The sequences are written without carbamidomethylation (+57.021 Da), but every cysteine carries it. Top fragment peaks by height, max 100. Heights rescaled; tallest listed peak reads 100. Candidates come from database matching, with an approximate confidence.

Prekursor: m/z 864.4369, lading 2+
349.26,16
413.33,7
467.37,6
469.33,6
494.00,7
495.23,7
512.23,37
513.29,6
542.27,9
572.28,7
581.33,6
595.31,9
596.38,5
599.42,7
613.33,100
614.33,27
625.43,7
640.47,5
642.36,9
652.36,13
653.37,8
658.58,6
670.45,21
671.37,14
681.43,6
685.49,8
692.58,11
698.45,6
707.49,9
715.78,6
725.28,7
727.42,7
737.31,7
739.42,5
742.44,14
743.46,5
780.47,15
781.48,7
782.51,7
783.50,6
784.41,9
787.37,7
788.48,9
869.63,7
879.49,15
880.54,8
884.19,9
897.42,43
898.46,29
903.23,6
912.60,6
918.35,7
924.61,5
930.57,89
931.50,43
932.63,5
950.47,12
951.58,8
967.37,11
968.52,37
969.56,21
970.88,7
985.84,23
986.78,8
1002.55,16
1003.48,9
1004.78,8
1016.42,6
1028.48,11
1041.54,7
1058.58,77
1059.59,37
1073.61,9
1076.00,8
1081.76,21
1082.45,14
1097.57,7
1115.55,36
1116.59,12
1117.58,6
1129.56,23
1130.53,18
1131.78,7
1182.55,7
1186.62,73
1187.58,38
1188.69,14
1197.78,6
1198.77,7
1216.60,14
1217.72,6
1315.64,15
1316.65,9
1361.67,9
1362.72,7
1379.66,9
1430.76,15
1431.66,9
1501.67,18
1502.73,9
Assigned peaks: 349.26 = y3, 512.23 = y4, 613.33 = y5, 930.57 = y8, 1058.58 = y9, 1129.56 = y10, 1186.62 = y11, 1315.64 = y12, 1430.76 = y13, 1501.67 = y14, 413.33 = b4, 542.27 = b5, 599.42 = b6, 670.45 = b7, 897.42 = b9, 968.52 = b10, 1115.55 = b11, 1216.60 = b12, 1379.66 = b13, 495.23 = y4-NH3, 595.31 = y5-H2O, 1041.54 = y9-NH3, 581.33 = b6-H2O, 652.36 = b7-H2O, 780.47 = b8-H2O, 879.49 = b9-H2O, 950.47 = b10-H2O, 1097.57 = b11-H2O, 1198.77 = b12-H2O, 1361.67 = b13-H2O, 642.36 = a7, 742.44 = y6-H2O or y14-H2O++, 513.29 = y4 13C, 614.33 = y5 13C, 898.46 = b9 13C, 931.50 = y8 13C, 969.56 = b10 13C, 1059.59 = y9 13C, 1116.59 = b11 13C, 1130.53 = y10 13C, 1187.58 = y11 13C, 1217.72 = b12 13C, 1316.65 = y12 13C, 1431.66 = y13 13C, 1502.73 = y14 13C
Rank 1: LLADEGAQVAFTYSSR
Match confidence: confident, 99%
Close rivals: nothing close
Mods: none
Elemental formula: C76H118N20O26
Precursor error: +3.8 ppm
Share of listed intensity explained: 70%
Cleavages seen: 12 of 15
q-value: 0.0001
Neutral mass: 1726.859 Da
Residues whose order the peaks leave open: S14-R16

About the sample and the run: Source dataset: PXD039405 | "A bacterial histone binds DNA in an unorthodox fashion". Conditions of this sample: organism: Bdellovibrio bacteriovorus; material: cells; extract: sucrose gradient top fraction (soluble cytosolic proteins); method: LTQ Orbitrap Velos, CID, 120 min stepped gradient. The protease used was trypsin. Peptides were fragmented with CID. The fragment scans are low resolution (about ±0.5 m/z).